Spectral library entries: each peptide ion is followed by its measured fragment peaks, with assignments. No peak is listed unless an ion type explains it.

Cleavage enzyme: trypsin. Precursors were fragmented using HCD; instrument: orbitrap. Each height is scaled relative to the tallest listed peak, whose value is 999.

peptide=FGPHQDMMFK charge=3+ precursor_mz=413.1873
101.071	13	imm(Q)
104.053	73	imm(M)
110.072	89	imm(H)
120.081	999	imm(F)
127.087	53	int(GP-CO)
129.103	111	y1-H2O
130.087	92	y1-NH3
147.114	126	y1
155.083	16	int(GP)
177.103	34	a2
205.098	20	b2
207.125	23	int(PH-CO)
235.121	33	int(PH)
244.094	14	int(QD)
247.076	11	int(DM)
266.127	18	int(HQ)
276.172	14	y2-H2O
292.142	34	int(GPH)
294.183	90	y2
375.135	28	int(QDM)
381.154	28	int(HQD)
420.201	10	int(GPHQ)
425.224	25	y3
468.710	30	y7^2
478.209	20	int(PHQD)
512.196	20	int(HQDM)
545.746	11	y9^2
556.267	16	y4
609.249	14	int(PHQDM)
671.293	18	y5
682.299	13	b6
782.329	11	y6-NH3
799.356	26	y6
936.412	25	y7
Estimated probability: 0.99